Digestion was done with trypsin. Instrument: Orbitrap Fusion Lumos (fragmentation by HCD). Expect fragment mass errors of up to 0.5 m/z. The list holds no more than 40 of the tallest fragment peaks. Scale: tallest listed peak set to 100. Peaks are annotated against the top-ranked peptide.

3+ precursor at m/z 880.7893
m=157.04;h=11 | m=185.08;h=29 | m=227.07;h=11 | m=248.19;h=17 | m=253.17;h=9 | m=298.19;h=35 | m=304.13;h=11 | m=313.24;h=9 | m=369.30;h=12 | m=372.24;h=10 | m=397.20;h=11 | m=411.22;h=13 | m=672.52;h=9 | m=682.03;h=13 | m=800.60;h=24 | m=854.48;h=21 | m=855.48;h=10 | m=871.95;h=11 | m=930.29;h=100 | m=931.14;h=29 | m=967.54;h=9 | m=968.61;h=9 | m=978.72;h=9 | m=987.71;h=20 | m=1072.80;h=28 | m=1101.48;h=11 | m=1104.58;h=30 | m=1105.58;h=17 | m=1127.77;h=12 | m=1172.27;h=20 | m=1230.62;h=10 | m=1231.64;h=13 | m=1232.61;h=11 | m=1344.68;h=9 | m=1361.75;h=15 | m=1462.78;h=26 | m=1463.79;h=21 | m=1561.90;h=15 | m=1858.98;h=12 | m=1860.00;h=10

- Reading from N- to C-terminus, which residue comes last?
  Lysine (K).

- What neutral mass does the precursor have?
  2639.346 Da [(m/z − 1.00728) × 3].

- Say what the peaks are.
  185.08 b2 | 248.19 y2 | 298.19 b3 | 369.30 b4 | 411.22 y3 | 854.48 y7 | 855.48 y7 iso1 | 930.29 y16^2 | 967.54 y8 | 978.72 y17-H2O^2 | 987.71 y17^2 | 1072.80 y19^2 | 1104.58 y9 | 1105.58 y9 iso1 | 1127.77 y20-H2O^2 | 1172.27 y21^2 | 1344.68 y11-NH3 | 1361.75 y11 | 1462.78 y12 | 1463.79 y12 iso1 | 1561.90 y13 | 1858.98 y16 | 1860.00 y16 iso1

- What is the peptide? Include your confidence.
  ALIAQGIDPEAVTEQHISDQLYTK, 99%

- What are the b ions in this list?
  b2, b3 and b4.